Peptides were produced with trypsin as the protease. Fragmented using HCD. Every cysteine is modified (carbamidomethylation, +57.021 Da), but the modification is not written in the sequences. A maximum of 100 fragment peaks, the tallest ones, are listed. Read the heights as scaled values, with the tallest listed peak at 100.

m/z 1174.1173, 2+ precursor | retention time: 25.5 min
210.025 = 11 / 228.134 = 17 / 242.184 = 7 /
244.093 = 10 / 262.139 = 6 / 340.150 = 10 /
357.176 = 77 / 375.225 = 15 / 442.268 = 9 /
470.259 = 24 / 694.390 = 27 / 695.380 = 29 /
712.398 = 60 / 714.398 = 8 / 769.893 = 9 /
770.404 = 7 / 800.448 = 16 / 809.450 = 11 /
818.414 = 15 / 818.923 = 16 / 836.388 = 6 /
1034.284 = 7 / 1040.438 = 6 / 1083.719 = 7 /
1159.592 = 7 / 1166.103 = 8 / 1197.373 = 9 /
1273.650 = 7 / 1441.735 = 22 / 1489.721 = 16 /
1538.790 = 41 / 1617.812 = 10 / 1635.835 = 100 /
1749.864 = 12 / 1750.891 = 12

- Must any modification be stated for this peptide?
  No, none to report.

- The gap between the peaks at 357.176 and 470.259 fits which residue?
  Delta = 113.083; match: leucine or isoleucine (L/I) (residue mass 113.084).

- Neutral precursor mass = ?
  2346.220 Da; that is (m/z − 1.00728) times 2.

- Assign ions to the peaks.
  228.134 b2; 242.184 int IK; 244.093 int NE; 262.139 y2; 340.150 b3-NH3; 357.176 b3; 375.225 y3; 442.268 a4; 470.259 b4; 694.390 b6-H2O; 695.380 b6-NH3; 712.398 b6; 769.893 y15 2+; 800.448 y7; 809.450 b7; 818.414 y16 2+; 818.923 y16 2+ 13C; 1159.592 y11; 1273.650 y12; 1441.735 y14; 1538.790 y15; 1617.812 y16-H2O; 1635.835 y16; 1749.864 y17

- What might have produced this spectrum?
  INEIKNPPPANSGNTPNTLLDK, 0.99

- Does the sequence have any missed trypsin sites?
  n = 1; after K5.

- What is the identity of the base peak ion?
  At m/z 1635.835 the ion is y16, which denotes the last 16 residues (PPPANSGNTPNTLLDK), charge 1+.

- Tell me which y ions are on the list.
  y2, y3, y7, y11, y12, y14, y15, y16 and y17.

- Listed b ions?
  b2, b3, b4, b6 and b7.